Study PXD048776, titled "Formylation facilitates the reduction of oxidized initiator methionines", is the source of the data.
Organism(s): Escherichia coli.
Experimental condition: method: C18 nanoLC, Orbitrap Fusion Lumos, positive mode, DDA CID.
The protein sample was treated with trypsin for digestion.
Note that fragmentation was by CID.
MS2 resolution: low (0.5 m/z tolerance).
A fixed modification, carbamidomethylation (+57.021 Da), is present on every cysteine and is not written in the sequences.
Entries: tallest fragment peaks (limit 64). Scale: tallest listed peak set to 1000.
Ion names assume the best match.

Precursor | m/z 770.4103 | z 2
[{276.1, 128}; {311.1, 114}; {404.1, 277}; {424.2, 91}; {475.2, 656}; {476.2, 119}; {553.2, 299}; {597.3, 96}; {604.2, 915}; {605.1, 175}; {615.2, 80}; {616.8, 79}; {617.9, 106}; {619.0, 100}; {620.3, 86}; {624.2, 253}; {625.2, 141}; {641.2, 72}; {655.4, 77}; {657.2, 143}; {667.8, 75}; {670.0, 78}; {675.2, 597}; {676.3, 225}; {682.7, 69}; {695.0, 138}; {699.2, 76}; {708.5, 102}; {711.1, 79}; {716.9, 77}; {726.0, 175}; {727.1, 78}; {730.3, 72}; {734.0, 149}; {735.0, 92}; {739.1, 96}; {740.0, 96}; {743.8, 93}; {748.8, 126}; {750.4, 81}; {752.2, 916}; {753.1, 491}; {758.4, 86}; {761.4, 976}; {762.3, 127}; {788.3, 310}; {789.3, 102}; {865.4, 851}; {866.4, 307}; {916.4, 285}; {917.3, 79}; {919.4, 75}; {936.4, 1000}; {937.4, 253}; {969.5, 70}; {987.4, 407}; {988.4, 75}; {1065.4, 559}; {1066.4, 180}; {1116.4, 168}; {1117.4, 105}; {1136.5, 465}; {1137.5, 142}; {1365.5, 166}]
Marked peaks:
276.1 y2 +TR
404.1 y3 +Q
475.2 y4 +A
604.2 y5 +E
675.2 y6 +A
788.3 y7 +L
916.4 y8 +Q
987.4 y9 +A
1116.4 y10 +E
615.2 y11 2+ +L
311.1 b3 +(+26)-VAN
424.2 b4 +L
553.2 b5 +E
624.2 b6 +A
752.2 b7 +Q
865.4 b8 +L
936.4 b9 +A
1065.4 b10 +E
1136.5 b11 +A
1365.5 b13 +QT
657.2 y6-H2O
969.5 y9-H2O
919.4 b9-NH3
761.4 precursor-H2O 2+
476.2 y4 13C
605.1 y5 13C
676.3 y6 13C
753.1 b7 13C
789.3 y7 13C
866.4 b8 13C
917.3 y8 13C
937.4 b9 13C
988.4 y9 13C
1066.4 b10 13C
1117.4 y10 13C
1137.5 b11 13C
ID: (+26)-VANLEAQLAEAQTR, 90%
Mods: an acetaldehyde adduct on the N-terminus | Bonds covered: 11 of 13 | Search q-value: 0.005 | Source protein: Protein GrpE (grpE, P09372) | Position in protein: 44-57 | Precursor neutral mass: 1538.806 Da | Residues whose order the peaks leave open: V1-N3